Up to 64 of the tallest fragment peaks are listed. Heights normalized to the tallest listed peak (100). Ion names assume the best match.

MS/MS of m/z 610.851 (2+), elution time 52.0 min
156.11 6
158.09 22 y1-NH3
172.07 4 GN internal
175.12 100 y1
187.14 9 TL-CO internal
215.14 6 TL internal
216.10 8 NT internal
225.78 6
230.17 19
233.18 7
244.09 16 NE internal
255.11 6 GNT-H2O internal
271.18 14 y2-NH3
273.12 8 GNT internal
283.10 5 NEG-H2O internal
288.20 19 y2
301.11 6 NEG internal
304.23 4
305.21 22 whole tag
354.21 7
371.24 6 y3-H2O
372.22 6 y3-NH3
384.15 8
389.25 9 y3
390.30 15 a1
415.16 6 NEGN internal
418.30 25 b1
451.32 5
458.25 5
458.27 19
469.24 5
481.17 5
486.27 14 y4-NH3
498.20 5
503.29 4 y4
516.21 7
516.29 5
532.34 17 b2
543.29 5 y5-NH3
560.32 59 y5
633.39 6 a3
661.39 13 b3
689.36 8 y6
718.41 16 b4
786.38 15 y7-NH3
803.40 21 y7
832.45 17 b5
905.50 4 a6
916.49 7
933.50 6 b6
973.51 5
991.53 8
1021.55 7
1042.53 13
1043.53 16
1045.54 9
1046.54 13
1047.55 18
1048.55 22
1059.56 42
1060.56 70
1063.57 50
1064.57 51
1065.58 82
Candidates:
1. (tmtpro)-INEGNTLR (confident)
Calculated monoisotopic mass: 1219.6845 Da; Bonds covered: 7 of 7; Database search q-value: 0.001; Protein: protein-tyrosine-phosphatase (Ptprj, A0A0G2JXZ9); Species: Rattus norvegicus; Observed mass: 1219.687 Da

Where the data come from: This one is from Rattus norvegicus. The sample: material: whole brain. Proteins were cut into peptides with trypsin. Note that the data were acquired on Orbitrap Fusion with HCD fragmentation.